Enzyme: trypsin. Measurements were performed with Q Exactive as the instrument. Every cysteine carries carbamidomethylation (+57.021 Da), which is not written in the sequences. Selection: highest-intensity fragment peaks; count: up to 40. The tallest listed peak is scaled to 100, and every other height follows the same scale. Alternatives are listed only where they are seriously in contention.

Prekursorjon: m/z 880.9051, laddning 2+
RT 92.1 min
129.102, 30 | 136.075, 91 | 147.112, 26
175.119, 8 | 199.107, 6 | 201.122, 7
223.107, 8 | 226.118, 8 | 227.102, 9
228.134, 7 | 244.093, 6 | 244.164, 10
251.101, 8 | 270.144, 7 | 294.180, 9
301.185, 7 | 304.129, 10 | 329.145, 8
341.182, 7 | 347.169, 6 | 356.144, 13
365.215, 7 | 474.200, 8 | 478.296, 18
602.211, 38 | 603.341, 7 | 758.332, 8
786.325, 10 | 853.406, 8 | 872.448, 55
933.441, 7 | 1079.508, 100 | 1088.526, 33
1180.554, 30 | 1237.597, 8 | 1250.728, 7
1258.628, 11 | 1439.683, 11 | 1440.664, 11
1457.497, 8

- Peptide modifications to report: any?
  Nope.

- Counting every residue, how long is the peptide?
  Its length is 16 residues.

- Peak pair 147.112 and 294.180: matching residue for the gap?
  Gap: 147.068 | Match: phenylalanine (F) | Residue mass: 147.068

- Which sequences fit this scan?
  ASYSTATPEEMDLAFK
Est. probability: 99%

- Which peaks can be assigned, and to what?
  129.102 [y1-H2O], 136.075 [imm. Y], 147.112 [y1], 199.107 [TP internal], 223.107 [SY-CO internal], 227.102 [PE internal], 251.101 [SY internal], 270.144 [ATP internal], 294.180 [y2], 304.129 [b3-H2O], 356.144 [PEE internal], 365.215 [y3], 478.296 [y4], 602.211 [PEEMD internal], 853.406 [y7], 1079.508 [y9], 1180.554 [y10], 1439.683 [y13]

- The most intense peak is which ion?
  You are looking at y9 at m/z 1079.508, which corresponds to the last 9 residues (PEEMDLAFK), charge 1+.

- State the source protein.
  Kynurenine/alpha-aminoadipate aminotransferase, mitochondrial (MEDL_25957, A0A8S3RZ12), residues 399 to 414.

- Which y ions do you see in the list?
  y1, y2, y3, y4, y7, y9, y10 and y13.

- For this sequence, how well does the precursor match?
  The deviation from the calculated m/z of 880.9060 is -1.0 ppm.